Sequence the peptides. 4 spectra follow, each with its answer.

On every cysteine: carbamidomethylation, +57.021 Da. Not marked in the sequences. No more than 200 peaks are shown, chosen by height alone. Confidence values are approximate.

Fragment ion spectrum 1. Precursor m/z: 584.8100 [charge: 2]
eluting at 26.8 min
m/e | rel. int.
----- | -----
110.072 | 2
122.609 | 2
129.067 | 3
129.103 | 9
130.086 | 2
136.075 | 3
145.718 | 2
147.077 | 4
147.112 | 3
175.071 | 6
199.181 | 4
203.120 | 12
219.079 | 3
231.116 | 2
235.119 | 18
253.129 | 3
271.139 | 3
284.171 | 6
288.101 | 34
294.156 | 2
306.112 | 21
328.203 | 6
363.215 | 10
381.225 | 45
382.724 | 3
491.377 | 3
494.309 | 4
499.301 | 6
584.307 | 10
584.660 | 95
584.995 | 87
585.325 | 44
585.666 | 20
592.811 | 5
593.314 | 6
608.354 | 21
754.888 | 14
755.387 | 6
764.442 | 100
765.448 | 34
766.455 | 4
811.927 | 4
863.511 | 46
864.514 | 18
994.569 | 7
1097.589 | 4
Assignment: SSMVGVNLPHK
Match probability: 99%
Could also be: none in contention
Peak identities:
ion	m/z
y7	764.442
y8	863.511
y3	381.225
b3-H2O	288.101
y7 iso1	765.448
y5	608.354
b3	306.112
int PH	235.119
y8 iso1	864.514
int MV-CO	203.120
y3-H2O	363.215
y1-H2O	129.103
y2	284.171
b2	175.071
y4	494.309
y7 iso2	766.455
a2	147.077
int GVN	271.139
y1	147.112
y7++	382.724
int SM	219.079
int MV	231.116
imm(H)	110.072
y1-NH3	130.086

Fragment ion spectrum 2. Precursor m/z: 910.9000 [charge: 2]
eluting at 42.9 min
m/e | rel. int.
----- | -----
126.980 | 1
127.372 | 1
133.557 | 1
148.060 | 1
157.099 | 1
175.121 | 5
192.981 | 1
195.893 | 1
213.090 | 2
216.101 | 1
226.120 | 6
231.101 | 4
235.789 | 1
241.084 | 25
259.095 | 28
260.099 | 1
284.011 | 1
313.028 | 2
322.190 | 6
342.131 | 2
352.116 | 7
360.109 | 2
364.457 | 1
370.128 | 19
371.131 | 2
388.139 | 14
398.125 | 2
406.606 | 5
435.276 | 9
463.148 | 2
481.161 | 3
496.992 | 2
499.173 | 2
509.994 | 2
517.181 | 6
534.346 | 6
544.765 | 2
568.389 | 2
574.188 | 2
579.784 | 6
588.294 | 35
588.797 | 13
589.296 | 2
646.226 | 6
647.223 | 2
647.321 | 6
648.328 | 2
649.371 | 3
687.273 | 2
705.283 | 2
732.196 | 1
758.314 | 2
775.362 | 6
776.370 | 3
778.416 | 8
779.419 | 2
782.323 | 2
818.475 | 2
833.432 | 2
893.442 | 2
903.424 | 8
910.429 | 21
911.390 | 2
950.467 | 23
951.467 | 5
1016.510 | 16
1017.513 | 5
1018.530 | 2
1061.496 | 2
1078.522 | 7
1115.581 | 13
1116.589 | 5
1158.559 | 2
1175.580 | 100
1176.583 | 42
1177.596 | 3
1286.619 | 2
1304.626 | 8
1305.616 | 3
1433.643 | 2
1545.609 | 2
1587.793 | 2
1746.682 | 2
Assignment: EEEEEPQGDEDVLFR
Match probability: 99%
Could also be: none in contention
Peak identities:
ion	m/z
y10	1175.580
y10 iso1	1176.583
y10++	588.294
b2	259.095
b2-H2O	241.084
y8	950.467
b3-H2O	370.128
b3	388.139
y10++ iso1	588.797
y3	435.276
y6	778.416
y11	1304.626
y9	1078.522
y2	322.190
b4	517.181
b5	646.226
y4	534.346
y10-NH3++	579.784
int PQ	226.120
y1	175.121
y8 iso1	951.467
a2	231.101
y10 iso2	1177.596
y5	649.371
y9-NH3	1061.496
y11-H2O	1286.619
b4-H2O	499.173
y10-NH3	1158.559
b3-H2O iso1	371.131
y6 iso1	779.419
int DED	360.109
y7	893.442
y10++ iso2	589.296
b2 iso1	260.099

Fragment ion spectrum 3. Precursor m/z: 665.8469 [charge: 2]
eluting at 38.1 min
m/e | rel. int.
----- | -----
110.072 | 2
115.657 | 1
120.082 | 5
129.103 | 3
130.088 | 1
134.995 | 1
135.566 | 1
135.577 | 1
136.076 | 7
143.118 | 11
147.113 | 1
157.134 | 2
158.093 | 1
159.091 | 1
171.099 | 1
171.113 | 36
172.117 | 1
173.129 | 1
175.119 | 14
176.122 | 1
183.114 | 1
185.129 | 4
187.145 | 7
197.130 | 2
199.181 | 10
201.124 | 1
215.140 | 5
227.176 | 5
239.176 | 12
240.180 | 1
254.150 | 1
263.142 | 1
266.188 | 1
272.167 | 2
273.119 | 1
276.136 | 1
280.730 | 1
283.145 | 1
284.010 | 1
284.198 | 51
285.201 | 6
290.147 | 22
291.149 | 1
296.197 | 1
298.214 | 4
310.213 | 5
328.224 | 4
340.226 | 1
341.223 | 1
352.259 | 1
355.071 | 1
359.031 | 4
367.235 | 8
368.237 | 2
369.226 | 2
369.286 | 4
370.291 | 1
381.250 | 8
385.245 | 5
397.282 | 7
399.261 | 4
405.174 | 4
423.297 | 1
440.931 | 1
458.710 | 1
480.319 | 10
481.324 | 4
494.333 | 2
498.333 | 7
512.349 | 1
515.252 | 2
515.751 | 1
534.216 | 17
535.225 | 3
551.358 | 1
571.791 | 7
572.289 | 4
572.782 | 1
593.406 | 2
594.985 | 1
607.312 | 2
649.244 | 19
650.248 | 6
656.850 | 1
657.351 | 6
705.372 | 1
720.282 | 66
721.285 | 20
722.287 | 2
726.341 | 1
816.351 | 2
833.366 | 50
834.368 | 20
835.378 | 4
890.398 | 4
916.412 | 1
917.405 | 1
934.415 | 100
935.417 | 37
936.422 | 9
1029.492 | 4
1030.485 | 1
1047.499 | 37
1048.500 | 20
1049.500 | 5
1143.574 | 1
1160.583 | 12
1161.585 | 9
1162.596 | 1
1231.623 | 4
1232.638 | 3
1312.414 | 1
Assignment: VALLTLADEDDR
Match probability: 99%
Could also be: none in contention
Peak identities:
ion	m/z
y8	934.415
y6	720.282
b3	284.198
y7	833.366
y8 iso1	935.417
y9	1047.499
b2	171.113
y2	290.147
y6 iso1	721.285
y7 iso1	834.368
y9 iso1	1048.500
y5	649.244
y4	534.216
y1	175.119
y10	1160.583
a2	143.118
b5-H2O	480.319
int LL-CO	199.181
y8 iso2	936.422
y10 iso1	1161.585
b4	397.282
y10-H2O++	571.791
b5	498.333
int LT-CO	187.145
b3 iso1	285.201
y5 iso1	650.248
int LL	227.176
y9 iso2	1049.500
int LLT-H2O	310.213
int LT	215.140
y9-H2O	1029.492
y11	1231.623
a4	369.286
int AL	185.129
b5-H2O iso1	481.324
int LLT	328.224
int ALLT	399.261
y7 iso2	835.378
y10-H2O++ iso1	572.289
int ALL	298.214
y3	405.174
y9-H2O++	515.252
int LT-H2O	197.130
int AL-CO	157.134
y6 iso2	722.287
b6-H2O	593.406
y11-H2O++	607.312
y8-H2O	916.412
y10 iso2	1162.596
y2 iso1	291.149
y9-H2O++ iso1	515.751
y8-H2O++	458.710
a4 iso1	370.291
y1-NH3	158.093
y2-NH3	273.119
b3-H2O	266.188
b2 iso1	172.117
y1 iso1	176.122

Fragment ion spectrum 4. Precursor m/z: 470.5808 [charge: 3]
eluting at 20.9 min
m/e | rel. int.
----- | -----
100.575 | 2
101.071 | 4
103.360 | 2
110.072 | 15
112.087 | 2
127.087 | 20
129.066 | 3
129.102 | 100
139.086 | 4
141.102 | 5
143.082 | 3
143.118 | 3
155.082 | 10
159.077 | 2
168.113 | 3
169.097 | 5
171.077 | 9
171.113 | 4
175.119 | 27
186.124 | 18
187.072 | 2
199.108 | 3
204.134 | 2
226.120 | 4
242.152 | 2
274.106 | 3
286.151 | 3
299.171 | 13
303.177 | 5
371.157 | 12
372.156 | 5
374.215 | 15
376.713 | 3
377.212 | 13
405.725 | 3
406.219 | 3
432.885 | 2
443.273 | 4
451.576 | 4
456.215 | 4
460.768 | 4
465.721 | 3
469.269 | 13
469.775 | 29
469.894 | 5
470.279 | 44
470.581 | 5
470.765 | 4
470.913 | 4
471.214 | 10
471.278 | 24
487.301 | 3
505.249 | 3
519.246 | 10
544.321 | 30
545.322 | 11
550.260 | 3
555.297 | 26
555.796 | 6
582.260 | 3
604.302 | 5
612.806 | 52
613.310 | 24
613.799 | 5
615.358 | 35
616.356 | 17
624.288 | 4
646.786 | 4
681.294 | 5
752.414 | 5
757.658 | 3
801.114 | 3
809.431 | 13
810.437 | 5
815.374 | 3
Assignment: GKN(deam)GDKGHAGLAGAR
Match probability: 99%
Could also be: none in contention
Peak identities:
ion	m/z
y13++	612.806
y7	615.358
y6	544.321
y1	175.119
y12++	555.297
y13++ iso1	613.310
b2	186.124
imm(H)	110.072
y4	374.215
int GLAG	299.171
y9	809.431
y6 iso1	545.322
b4-NH3++	171.077
y12++ iso1	555.796
y13-NH3++	604.302
y8	752.414
y9 iso1	810.437
y3	303.177
b2-NH3	169.097
p+++	470.581
int GL	171.113
y14+++	451.576
int AG-CO	101.071
p+++ iso1	470.913
int AG	129.066
y8++	376.713
y3-NH3	286.151
y5	487.301
int GL-CO	143.118
b2-H2O	168.113
int AGL	242.152
imm(R-NH3)	112.087

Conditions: The origin of the sample is Homo sapiens. Fragmented using HCD.